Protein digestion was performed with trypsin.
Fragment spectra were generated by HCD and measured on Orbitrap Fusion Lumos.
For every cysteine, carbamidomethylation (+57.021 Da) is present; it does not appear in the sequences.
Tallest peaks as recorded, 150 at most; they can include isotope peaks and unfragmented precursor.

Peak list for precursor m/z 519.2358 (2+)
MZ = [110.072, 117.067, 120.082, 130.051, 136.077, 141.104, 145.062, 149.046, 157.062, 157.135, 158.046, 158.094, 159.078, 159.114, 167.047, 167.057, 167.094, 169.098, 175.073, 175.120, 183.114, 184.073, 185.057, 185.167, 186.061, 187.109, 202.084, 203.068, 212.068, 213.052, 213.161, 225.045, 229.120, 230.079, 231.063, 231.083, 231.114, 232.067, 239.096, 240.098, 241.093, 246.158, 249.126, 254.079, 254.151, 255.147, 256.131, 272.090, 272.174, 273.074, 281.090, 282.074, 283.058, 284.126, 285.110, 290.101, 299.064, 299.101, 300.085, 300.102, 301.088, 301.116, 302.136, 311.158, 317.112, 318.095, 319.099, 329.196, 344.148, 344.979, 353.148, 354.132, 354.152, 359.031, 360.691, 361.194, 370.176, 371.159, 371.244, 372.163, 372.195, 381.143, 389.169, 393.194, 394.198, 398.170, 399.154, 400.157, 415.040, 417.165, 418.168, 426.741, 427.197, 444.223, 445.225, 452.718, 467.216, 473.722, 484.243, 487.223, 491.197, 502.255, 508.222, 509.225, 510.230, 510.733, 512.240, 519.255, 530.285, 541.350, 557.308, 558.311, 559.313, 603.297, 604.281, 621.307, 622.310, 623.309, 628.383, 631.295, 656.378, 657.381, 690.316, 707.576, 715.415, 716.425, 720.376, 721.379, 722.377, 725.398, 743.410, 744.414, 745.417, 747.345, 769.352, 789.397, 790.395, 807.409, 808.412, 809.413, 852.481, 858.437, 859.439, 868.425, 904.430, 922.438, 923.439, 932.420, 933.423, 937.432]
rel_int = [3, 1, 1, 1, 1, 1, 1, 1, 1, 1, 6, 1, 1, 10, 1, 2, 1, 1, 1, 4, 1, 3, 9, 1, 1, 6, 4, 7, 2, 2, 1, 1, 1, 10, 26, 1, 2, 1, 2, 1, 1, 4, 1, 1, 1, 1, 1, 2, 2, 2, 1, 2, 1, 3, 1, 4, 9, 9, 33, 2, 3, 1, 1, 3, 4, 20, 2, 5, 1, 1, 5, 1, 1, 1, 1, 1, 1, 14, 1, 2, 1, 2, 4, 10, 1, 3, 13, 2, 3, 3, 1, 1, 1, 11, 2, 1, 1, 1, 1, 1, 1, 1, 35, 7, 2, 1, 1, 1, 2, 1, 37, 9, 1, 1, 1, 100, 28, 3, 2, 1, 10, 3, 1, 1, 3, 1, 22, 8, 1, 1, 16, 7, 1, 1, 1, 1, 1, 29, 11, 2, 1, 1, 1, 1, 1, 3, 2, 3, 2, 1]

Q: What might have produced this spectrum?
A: N(deam)DSVLDM(ox)AR 0.98

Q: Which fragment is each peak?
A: 621.307 is y5, 557.308 is y5-CH4SO, 508.222 is y4, 300.085 is b3-H2O, 807.409 is y7, 622.310 is y5 isotope, 231.063 is b2, 720.376 is y6, 318.095 is b3, 743.410 is y7-CH4SO, 399.154 is b4-H2O, 444.223 is y4-CH4SO, 808.412 is y7 isotope, 393.194 is y3, 656.378 is y6-CH4SO, 159.114 is internal SV-CO, 558.311 is y5-CH4SO isotope, 721.379 is y6 isotope, 509.225 is y4 isotope, 203.068 is a2, 744.414 is y7-CH4SO isotope, 187.109 is internal SV, 329.196 is y3-CH4SO, 175.120 is y1, 389.169 is a4, 246.158 is y2, 290.101 is a3, 417.165 is b4, 922.438 is y8, 657.381 is y6-CH4SO isotope, 623.309 is y5 2nd isotope, 284.126 is internal DSV-H2O, 311.158 is y5 2+, 301.088 is b3-H2O isotope, 400.157 is b4-H2O isotope, 213.052 is b2-H2O, 445.225 is y4-CH4SO isotope, 809.413 is y7 2nd isotope, 923.439 is y8 isotope, 319.099 is b3 isotope, 510.230 is y4 2nd isotope, 232.067 is b2 isotope, 858.437 is y8-CH4SO, 603.297 is y5-H2O, 394.198 is y3 isotope, 229.120 is internal LD, 789.397 is y7-H2O, 904.430 is y8-H2O, 302.136 is internal DSV, 360.691 is y6 2+, 722.377 is y6 2nd isotope, 604.281 is y5-NH3, 512.240 is b5-H2O, 185.167 is internal VL-CO, 169.098 is internal SV-H2O, 452.718 is y8-H2O 2+, 745.417 is y7-CH4SO 2nd isotope, 213.161 is internal VL, 158.094 is y1-NH3, 361.194 is y6 2+ isotope, 491.197 is y4-NH3, 859.439 is y8-CH4SO isotope, 559.313 is y5-CH4SO 2nd isotope, 418.168 is b4 isotope, 790.395 is y7-H2O isotope

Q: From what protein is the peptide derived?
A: Dual E2 ubiquitin-conjugating enzyme/E3 ubiquitin-protein ligase BIRC6 (A0A4X1TAP8), residues 4410 to 4418; number of other genes with the same peptide: 19.

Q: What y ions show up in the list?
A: y1, y2, y3, y4, y5, y6, y7 and y8.

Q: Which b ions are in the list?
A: b2, b3 and b4.